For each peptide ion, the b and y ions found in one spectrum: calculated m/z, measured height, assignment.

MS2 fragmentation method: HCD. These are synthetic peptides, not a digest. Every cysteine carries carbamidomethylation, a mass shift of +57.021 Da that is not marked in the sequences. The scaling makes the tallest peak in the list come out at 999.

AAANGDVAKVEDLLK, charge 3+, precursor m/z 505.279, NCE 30
* 143.081 → 999 <b2>
* 147.113 → 360 <y1>
* 214.119 → 100 <b3>
* 260.197 → 200 <y2>
* 373.281 → 180 <y3>
* 422.761 → 30 <y7(2+)>
* 488.308 → 260 <y4>
* 507.813 → 50 <y9(2+)>
* 565.327 → 160 <y10(2+)>
* 593.838 → 150 <y11(2+)>
* 617.350 → 579 <y5>
* 650.859 → 360 <y12(2+)>
* 684.362 → 50 <b14(2+)>
* 686.378 → 749 <y13(2+)>
* 716.419 → 989 <y6>
* 721.896 → 260 <y14(2+)>
* 798.410 → 60 <b9>
* 844.514 → 30 <y7>
* 915.551 → 30 <y8>
* 1129.646 → 40 <y10>
* 1300.711 → 20 <y12>

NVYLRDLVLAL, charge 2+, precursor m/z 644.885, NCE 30
* 132.102 → 160 <y1>
* 203.139 → 430 <y2>
* 214.119 → 150 <b2>
* 316.223 → 100 <y3>
* 377.182 → 60 <b3>
* 437.743 → 130 <b7(2+)>
* 487.277 → 160 <b8(2+)>
* 543.819 → 50 <b9(2+)>
* 874.478 → 300 <b7>
* 912.588 → 80 <y8>
* 973.547 → 999 <b8>
* 1075.651 → 320 <y9>
* 1086.631 → 490 <b9>
* 1157.668 → 100 <b10>

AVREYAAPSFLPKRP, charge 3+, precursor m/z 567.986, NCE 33
* 116.071 → 150 <y1>
* 249.163 → 180 <y4(2+)>
* 305.705 → 50 <y5(2+)>
* 345.682 → 30 <b6(2+)>
* 379.240 → 60 <y6(2+)>
* 400.267 → 90 <y3>
* 422.756 → 60 <y7(2+)>
* 429.727 → 50 <b8(2+)>
* 471.282 → 280 <y8(2+)>
* 473.243 → 60 <b9(2+)>
* 497.319 → 999 <y4>
* 610.404 → 260 <y5>
* 619.320 → 50 <b5>
* 690.357 → 260 <b6>
* 757.472 → 250 <y6>
* 761.394 → 889 <b7>
* 844.504 → 230 <y7>
* 941.557 → 200 <y8>
* 945.479 → 200 <b9>
* 1092.547 → 120 <b10>

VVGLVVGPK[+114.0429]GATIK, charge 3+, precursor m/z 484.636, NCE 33
* 147.113 → 110 <y1>
* 199.144 → 260 <b2>
* 256.166 → 110 <b3>
* 260.197 → 40 <y2>
* 361.245 → 30 <y3>
* 369.250 → 220 <b4>
* 414.751 → 300 <y7(2+)>
* 432.282 → 20 <y4>
* 443.261 → 410 <y8(2+)>
* 468.318 → 50 <b5>
* 489.303 → 200 <y5>
* 492.795 → 310 <y9(2+)>
* 542.330 → 60 <y10(2+)>
* 598.872 → 10 <y11(2+)>
* 627.382 → 30 <y12(2+)>
* 676.917 → 10 <y13(2+)>
* 731.441 → 60 <y6>
* 828.494 → 340 <y7>
* 885.515 → 999 <y8>
* 984.584 → 410 <y9>
* 1083.652 → 70 <y10>

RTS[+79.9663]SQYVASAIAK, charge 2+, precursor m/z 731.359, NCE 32
* 147.113 → 549 <y1>
* 218.150 → 999 <y2>
* 258.156 → 120 <b2>
* 331.234 → 270 <y3>
* 402.158 → 90 <b6(2+)>
* 402.271 → 140 <y4>
* 425.154 → 50 <b3>
* 451.692 → 410 <b7(2+)>
* 487.211 → 240 <b8(2+)>
* 489.303 → 160 <y5>
* 530.727 → 70 <b9(2+)>
* 560.340 → 170 <y6>
* 566.245 → 50 <b10(2+)>
* 640.245 → 140 <b5>
* 659.409 → 80 <y7>
* 803.308 → 400 <b6>
* 902.377 → 290 <b7>
* 973.414 → 260 <b8>
* 1037.563 → 150 <y10>
* 1060.446 → 70 <b9>
* 1131.483 → 430 <b10>
* 1244.567 → 340 <b11>
* 1315.604 → 200 <b12>

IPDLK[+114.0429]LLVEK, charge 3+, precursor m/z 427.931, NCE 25
* 147.113 → 70 <y1>
* 211.144 → 30 <b2>
* 244.658 → 20 <y4(2+)>
* 276.155 → 100 <y2>
* 326.171 → 40 <b3>
* 341.200 → 90 <b5(2+)>
* 375.224 → 260 <y3>
* 397.742 → 50 <b6(2+)>
* 422.269 → 30 <y6(2+)>
* 439.255 → 20 <b4>
* 454.284 → 30 <b7(2+)>
* 478.811 → 30 <y7(2+)>
* 488.308 → 220 <y4>
* 536.324 → 30 <y8(2+)>
* 584.850 → 999 <y9(2+)>
* 601.392 → 180 <y5>
* 681.393 → 90 <b5>
* 794.477 → 90 <b6>
* 843.530 → 20 <y6>
* 907.561 → 10 <b7>
* 956.614 → 20 <y7>
* 1071.641 → 20 <y8>